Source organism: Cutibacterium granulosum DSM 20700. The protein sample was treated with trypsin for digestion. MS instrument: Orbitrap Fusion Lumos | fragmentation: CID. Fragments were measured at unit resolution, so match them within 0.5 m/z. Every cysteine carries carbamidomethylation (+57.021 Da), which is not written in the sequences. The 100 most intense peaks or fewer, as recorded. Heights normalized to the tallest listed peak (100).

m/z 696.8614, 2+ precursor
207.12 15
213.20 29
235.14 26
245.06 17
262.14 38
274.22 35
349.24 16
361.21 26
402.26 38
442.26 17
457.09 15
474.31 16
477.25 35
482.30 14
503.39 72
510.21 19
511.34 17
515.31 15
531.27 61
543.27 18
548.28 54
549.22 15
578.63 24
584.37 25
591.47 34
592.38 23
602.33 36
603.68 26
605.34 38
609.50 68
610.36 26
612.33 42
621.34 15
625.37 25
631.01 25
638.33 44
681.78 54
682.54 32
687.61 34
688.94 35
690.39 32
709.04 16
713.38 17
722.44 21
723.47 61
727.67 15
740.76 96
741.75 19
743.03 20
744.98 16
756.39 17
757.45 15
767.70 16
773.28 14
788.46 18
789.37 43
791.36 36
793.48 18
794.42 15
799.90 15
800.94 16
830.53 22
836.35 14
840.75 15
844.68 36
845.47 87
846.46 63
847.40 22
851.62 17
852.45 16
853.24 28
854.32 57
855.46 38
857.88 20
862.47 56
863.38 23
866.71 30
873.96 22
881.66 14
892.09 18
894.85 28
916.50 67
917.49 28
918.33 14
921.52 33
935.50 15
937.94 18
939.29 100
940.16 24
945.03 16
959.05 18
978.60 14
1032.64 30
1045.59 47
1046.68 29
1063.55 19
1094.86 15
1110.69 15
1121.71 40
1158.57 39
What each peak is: 207.12: a2 | 235.14: b2 | 262.14: y2 | 361.21: y3 | 474.31: y4 | 477.25: b4 | 531.27: y5 | 548.28: b5 | 549.22: b5 13C | 584.37: y6-H2O | 602.33: y6 | 605.34: b6 | 687.61: parent-H2O++ | 773.28: b7-H2O | 788.46: y7 | 791.36: b7 | 845.47: y8 | 862.47: b8 | 863.38: b8 13C | 916.50: y9 | 917.49: y9 13C | 1032.64: b10 | 1045.59: y10 | 1046.68: y10 13C | 1158.57: y11
Top candidate: YALEAGWAGLVDK (prob. 99%)
Mods: none
Chemical formula: C65H97N15O19
Theoretical neutral mass: 1391.7085 Da
Explained intensity: 30%
Bonds covered: 10 of 12
From protein: Pyridoxamine 5'-phosphate oxidase putative domain-containing protein (H641_07932, U1GBM0)
Location: 99-111
Taxon: Cutibacterium granulosum
Residues whose order the peaks leave open: Y1-A2, D12-K13